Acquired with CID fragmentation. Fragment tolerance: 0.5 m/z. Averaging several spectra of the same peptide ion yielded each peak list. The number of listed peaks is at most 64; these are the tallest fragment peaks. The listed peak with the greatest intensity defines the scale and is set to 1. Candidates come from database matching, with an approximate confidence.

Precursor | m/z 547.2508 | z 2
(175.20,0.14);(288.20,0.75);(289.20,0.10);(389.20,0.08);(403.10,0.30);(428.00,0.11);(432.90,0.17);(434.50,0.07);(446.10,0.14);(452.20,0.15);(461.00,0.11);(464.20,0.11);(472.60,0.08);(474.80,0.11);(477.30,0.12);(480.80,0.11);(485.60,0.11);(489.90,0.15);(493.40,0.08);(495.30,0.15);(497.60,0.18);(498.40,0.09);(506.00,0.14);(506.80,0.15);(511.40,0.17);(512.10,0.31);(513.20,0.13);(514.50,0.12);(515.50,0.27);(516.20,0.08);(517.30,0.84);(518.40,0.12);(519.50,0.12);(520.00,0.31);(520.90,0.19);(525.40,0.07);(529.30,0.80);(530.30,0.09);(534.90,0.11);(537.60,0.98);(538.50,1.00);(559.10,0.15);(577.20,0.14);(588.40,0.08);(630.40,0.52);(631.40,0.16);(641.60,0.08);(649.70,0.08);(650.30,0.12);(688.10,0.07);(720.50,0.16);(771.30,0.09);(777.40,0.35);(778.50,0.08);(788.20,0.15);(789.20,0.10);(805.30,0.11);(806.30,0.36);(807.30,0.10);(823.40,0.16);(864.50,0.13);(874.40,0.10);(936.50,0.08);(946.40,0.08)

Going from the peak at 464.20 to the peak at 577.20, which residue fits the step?
Between the peaks lies a gap of 113.00, matching leucine or isoleucine (L/I), for which the residue mass is 113.08.

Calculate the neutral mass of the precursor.
A neutral mass of 1092.487 Da follows from (m/z − 1.00728) × 2.

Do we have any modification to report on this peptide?
Yes. Modification entry: oxidation on M5.

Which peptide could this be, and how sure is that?
DGGSM(+15.99)LNDLR - 99%

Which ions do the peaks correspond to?
175.20	y1
288.20	y2
389.20	y6 2+
403.10	y3
432.90	y7 2+
446.10	b5-H2O
464.20	b5
489.90	y9 2+
517.30	y4
518.40	y4 isotope
538.50	precursor-H2O 2+
577.20	b6
630.40	y5
631.40	y5 isotope
777.40	y6
778.50	y6 isotope
788.20	b8-H2O
789.20	b8-H2O isotope
806.30	b8
807.30	b8 isotope
864.50	y7

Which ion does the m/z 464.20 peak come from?
The identity of the m/z 464.20 peak is b5: the first 5 residues (DGGSM), charge 1+.